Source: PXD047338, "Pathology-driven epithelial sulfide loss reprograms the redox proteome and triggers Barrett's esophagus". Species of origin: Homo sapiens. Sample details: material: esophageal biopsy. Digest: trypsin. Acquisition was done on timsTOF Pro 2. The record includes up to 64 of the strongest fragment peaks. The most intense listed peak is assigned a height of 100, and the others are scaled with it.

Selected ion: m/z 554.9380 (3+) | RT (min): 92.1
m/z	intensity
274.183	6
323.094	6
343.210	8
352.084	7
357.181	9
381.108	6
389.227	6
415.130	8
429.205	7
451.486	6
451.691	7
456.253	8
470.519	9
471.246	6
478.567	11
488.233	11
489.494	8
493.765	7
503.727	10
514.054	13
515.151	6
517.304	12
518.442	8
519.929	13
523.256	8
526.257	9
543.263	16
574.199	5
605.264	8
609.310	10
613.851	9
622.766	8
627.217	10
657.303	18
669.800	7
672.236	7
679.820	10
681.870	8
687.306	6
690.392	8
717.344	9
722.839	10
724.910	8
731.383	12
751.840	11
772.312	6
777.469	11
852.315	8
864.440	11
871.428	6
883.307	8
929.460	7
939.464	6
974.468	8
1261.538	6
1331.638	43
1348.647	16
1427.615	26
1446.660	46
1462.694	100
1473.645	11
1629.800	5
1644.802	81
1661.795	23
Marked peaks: nothing assigned
Leading candidate: no reliable match
Measured neutral mass: 1661.792 Da